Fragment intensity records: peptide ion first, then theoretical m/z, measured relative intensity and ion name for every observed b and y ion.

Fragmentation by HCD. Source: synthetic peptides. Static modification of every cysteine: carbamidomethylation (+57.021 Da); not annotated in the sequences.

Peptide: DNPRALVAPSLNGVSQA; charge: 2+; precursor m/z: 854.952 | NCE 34
218.1135 12 y2
230.0771 2 b2
305.1456 24 y3
419.2325 4 b8^2+
483.2310 10 b4
511.2749 2 b10^2+
554.2681 6 b5
567.8170 3 b11^2+
575.2784 3 y6
653.3491 30 b13^2+
667.3522 20 b6
688.3624 2 y7
766.4206 66 b7
837.4577 100 b8
872.4472 13 y9
943.4843 5 y10
1021.5425 15 b10
1134.6266 14 b11
1248.6696 10 b12
1305.6909 14 b13
1404.7594 10 b14

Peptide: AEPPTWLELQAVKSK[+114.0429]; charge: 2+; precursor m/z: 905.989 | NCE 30
201.0870 1 b2
261.1557 2 y1
348.1878 7 y2
476.2827 6 y3
575.3511 2 y4
646.3882 2 y5
682.3195 1 b6
757.4223 4 y12^2+
774.4468 1 y6
795.4036 1 b7
805.9487 100 y13^2+
887.5309 3 y7
1016.5735 3 y8
1037.5303 1 b9
1129.6576 3 y9
1315.7368 1 y10
1513.8373 2 y12

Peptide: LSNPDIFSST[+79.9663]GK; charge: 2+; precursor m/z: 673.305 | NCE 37
147.1128 72 y1
201.1234 100 b2
204.1343 41 y2
315.1663 32 b3
412.2191 11 b4
472.1803 12 y4
516.2259 21 y9^2+
527.2460 16 b5
559.2123 66 y5
706.2808 74 y6
819.3648 38 y7
1031.4445 63 y9
1145.4874 10 y10

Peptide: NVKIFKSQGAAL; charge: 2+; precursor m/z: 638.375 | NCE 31
132.1019 27 y1
203.1390 35 y2
214.1186 63 b2
274.1761 3 y3
331.1976 6 y4
342.2136 22 b3
455.2976 65 b4
459.2562 7 y5
473.2794 6 b8^2+
531.8190 100 y10^2+
537.3087 13 b10^2+
546.2882 14 y6
572.8273 26 b11^2+
581.3531 5 y11^2+
602.3661 25 b5
674.3832 28 y7
730.4610 7 b6
817.4930 5 b7
821.4516 80 y8
934.5356 82 y9
945.5516 7 b8
1062.6306 63 y10
1073.6102 11 b10

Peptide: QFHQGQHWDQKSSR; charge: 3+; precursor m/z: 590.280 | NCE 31
175.1190 10 y1
303.1719 13 y5^2+
349.1830 17 y3
360.6854 3 y6^2+
413.1932 17 b3
432.1990 7 b7^2+
453.7250 27 y7^2+
477.2780 10 y4
522.2545 30 y8^2+
582.7521 3 b9^2+
605.3365 50 y5
614.7945 63 y10^2+
678.8238 33 y11^2+
720.3635 63 y6
747.3533 100 y12^2+
820.8875 7 y13^2+
863.3907 3 b7
906.4428 37 y7

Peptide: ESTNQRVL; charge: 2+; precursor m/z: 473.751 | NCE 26
132.1019 40 y1
217.0819 33 b2
231.1703 23 y2
315.1901 7 y5^2+
318.1296 6 b3
358.6697 12 b6^2+
365.7140 26 y6^2+
387.2714 53 y3
408.2039 10 b7^2+
409.2299 6 y7^2+
515.3300 69 y4
629.3729 81 y5
716.3322 10 b6
730.4206 100 y6
815.4006 11 b7
817.4526 13 y7

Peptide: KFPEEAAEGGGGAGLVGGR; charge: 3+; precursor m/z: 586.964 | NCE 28
175.1190 3 y1
232.1404 6 y2
276.1707 6 b2
289.1619 45 y3
343.7008 1 y8^2+
351.6765 4 b6^2+
372.2116 2 y9^2+
387.1951 4 b7^2+
388.2303 67 y4
400.7223 3 y10^2+
429.2330 5 y11^2+
451.7163 3 b8^2+
480.2271 4 b9^2+
493.7543 1 y12^2+
501.3144 17 y5
508.7378 5 b10^2+
537.2485 10 b11^2+
558.3358 100 y6
565.7593 13 b12^2+
601.2778 5 b13^2+
629.3729 16 y7
629.7886 6 b14^2+
631.3086 7 b5
686.3944 18 y8
702.3457 17 b6
742.3604 5 y17^2+
743.4158 18 y9
773.3828 23 b7
800.4373 16 y10
857.4588 30 y11
902.4254 18 b8
959.4469 6 b9
986.5014 6 y12
1016.4683 6 b10
1073.4899 6 b11
1130.5112 13 b12
1258.5698 10 b14

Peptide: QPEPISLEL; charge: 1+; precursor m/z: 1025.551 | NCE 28
226.1186 7 b2
261.1445 9 y2
355.1612 22 b3
461.2606 7 y4
565.2980 12 b5
652.3301 7 b6
671.3974 100 y6
765.4141 22 b7
800.4400 6 y7
894.4567 22 b8
897.4928 7 y8

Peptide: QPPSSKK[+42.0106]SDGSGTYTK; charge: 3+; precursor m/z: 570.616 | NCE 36
147.1128 51 y1
248.1605 60 y2
411.2238 30 y3
512.2715 7 y4
569.2930 43 y5
607.3066 32 y11^2+
625.3304 20 b6
650.8226 52 y12^2+
656.3250 29 y6
694.3386 48 y13^2+
713.3464 83 y7
742.8650 100 y14^2+
828.3734 59 y8
915.4054 94 y9
1085.5110 59 y10

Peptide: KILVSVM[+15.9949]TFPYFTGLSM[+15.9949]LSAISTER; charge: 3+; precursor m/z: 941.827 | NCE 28
175.1190 16 y1
304.1616 6 y2
405.2092 12 y3
454.3388 10 b4
492.2412 69 y4
605.3253 29 y5
640.4392 10 b6
676.3624 35 y6
763.3945 100 y7
772.4151 6 b13^2+
787.4746 10 b7
800.9258 8 b14^2+
876.4785 51 y8
888.5223 12 b8
894.9455 6 y16^2+
1023.5139 27 y9
1035.5907 45 b9
1110.5459 57 y10
1223.6300 12 y11
1280.6515 24 y12
1295.7068 16 b11
1381.6991 20 y13
1442.7753 12 b12
1528.7676 10 y14
1543.8229 8 b13
1600.8444 6 b14
1788.8837 6 y16

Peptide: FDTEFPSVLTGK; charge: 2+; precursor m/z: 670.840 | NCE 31
147.1128 3 y1
204.1343 7 y2
263.1026 33 b2
305.1819 17 y3
351.2133 5 y7^2+
364.1503 12 b3
418.2660 16 y4
424.7475 4 y8^2+
493.1929 8 b4
517.3344 5 y5
604.3665 7 y6
640.2613 2 b5
701.4192 100 y7
848.4876 49 y8
977.5302 13 y9
1078.5779 19 y10
1193.6049 9 y11

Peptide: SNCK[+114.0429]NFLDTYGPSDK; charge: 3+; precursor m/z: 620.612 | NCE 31
147.1128 7 y1
202.0822 15 b2
262.1397 3 y2
333.6583 2 y6^2+
349.1718 5 y3
362.1129 7 b3
384.1821 2 y7^2+
433.1847 7 b6^2+
446.2245 28 y4
489.7267 4 b7^2+
503.2460 74 y5
604.2508 5 b4
666.3093 39 y6
718.2937 8 b5
767.3570 32 y7
829.8776 8 y13^2+
865.3621 30 b6
882.3840 100 y8
978.4462 6 b7
995.4680 21 y9
1142.5364 4 y10

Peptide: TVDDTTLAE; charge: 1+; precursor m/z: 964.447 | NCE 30
201.1234 80 b2
219.0975 63 y2
316.1503 53 b3
431.1772 100 b4
433.2293 27 y4
532.2249 55 b5
633.2726 45 b6
746.3567 25 b7